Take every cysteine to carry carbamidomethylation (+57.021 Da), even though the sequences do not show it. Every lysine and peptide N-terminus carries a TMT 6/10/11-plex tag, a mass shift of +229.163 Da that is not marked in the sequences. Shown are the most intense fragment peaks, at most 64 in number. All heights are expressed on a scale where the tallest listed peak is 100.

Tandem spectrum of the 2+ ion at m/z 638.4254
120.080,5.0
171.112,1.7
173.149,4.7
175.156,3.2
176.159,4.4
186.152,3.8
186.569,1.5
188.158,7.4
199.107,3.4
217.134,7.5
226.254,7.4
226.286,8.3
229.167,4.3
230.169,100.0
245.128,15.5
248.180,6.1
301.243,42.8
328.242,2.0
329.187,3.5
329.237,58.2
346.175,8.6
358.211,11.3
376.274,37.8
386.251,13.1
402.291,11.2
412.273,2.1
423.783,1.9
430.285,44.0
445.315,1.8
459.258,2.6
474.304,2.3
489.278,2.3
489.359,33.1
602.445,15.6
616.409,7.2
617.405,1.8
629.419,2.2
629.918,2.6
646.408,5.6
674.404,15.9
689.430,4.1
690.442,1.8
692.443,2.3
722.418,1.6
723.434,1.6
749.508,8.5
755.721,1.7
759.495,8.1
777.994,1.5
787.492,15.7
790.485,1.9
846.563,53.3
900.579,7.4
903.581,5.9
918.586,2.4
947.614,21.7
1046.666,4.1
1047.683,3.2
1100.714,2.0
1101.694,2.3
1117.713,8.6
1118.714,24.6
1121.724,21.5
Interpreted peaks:
376.274,y1
489.359,y2
602.445,y3
749.508,y4
846.563,y5
423.783,y5++
947.614,y6
474.304,y6++
329.237,b1
430.285,b2
674.404,b4
787.492,b5
900.579,b6
412.273,b2-H2O
301.243,a1
402.291,a2
646.408,a4
759.495,a5
629.419,prec-H2O++
629.918,prec-NH3++
171.112,internal TP-CO
199.107,internal TP
217.134,internal PF-CO
245.128,internal PF
346.175,internal TPF
358.211,internal PFI
459.258,internal TPFI
120.080,Imm-F
230.169,tag ion
First choice: VTPFILK 99%
Mods: only the fixed ones | Formula: C57[13C]8H108N10[15N]2O13 | Error: -0.4 ppm | Bonds covered: 6 of 6 | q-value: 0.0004 | Taxon: Homo sapiens | Neutral mass: 1274.836 Da | Residues whose order the peaks leave open: none

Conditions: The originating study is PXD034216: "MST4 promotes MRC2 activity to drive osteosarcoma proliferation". Sample: Homo sapiens. Sample conditions: strain: SaOS-2; material: osteosarcoma cells; tmt mix: MST4 overexpression and empty vector control, three replicates each. The protease here was trypsin. For these measurements the instrument was Orbitrap Fusion and fragmentation was done by HCD.